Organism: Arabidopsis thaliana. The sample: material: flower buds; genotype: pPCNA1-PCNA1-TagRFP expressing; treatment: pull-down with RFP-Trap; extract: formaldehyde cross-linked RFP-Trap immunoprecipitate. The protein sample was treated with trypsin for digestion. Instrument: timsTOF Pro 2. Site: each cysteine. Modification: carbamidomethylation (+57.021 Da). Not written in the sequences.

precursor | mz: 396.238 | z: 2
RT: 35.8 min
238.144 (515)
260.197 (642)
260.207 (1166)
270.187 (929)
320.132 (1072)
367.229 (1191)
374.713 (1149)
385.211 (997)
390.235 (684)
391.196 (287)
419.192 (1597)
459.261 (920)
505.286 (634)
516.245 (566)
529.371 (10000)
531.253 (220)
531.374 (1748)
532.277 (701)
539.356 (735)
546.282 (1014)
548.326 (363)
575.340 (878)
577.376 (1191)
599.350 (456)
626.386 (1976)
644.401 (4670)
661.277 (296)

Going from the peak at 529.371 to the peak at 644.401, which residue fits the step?
The gap is 115.030, which matches asparagine (N) with deamidation, residue mass 115.027.

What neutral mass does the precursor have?
It is 790.461 Da, since (m/z − 1.00728) × 2 gives that value.

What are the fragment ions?
mz,ion
529.371,y5
644.401,y6
419.192,b4
385.211,internal N[+0.9840]GVI
532.277,b5
260.197,y2
391.196,a4

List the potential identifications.
FN[+0.9840]GVILK
Conf.: 0.98